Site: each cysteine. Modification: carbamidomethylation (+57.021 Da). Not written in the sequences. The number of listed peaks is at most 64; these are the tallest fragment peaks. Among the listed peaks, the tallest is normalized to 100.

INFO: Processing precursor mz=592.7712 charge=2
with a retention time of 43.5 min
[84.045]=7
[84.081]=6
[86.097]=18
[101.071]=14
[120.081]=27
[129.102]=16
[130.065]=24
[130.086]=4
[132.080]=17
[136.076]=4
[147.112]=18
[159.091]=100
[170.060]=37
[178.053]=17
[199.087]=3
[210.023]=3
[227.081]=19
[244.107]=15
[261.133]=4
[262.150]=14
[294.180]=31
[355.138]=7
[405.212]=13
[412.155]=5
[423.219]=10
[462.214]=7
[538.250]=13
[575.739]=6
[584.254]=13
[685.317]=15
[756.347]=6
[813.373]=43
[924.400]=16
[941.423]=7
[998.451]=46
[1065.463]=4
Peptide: WGQGAFDEFK (prob. 0.99)
PTMs: none; Formula: C56H73N13O16; Explained intensity: 72%; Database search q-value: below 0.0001; Taxon: Amycolatopsis mediterranei; Order taken from the database: none
Fragment ions:
m/z 147.112: y(1)
m/z 294.180: y(2)
m/z 423.219: y(3)
m/z 538.250: y(4)
m/z 685.317: y(5)
m/z 756.347: y(6)
m/z 813.373: y(7)
m/z 941.423: y(8)
m/z 998.451: y(9)
m/z 244.107: b(2)
m/z 129.102: y(1)-H2O
m/z 130.086: y(1)-NH3
m/z 405.212: y(3)-H2O
m/z 924.400: y(8)-NH3
m/z 462.214: y(8)-H2O++
m/z 355.138: b(3)-NH3
m/z 412.155: b(4)-NH3
m/z 584.254: precursor-NH3++
m/z 84.045: immonium E-H2O
m/z 84.081: immonium K-NH3
m/z 101.071: immonium Q
m/z 120.081: immonium F
m/z 159.091: immonium W

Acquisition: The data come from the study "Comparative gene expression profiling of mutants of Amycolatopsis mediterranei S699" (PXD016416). The sample comes from Amycolatopsis mediterranei S699. Experimental condition: material: cells. enzyme=trypsin. Note that the instrument was Q Exactive.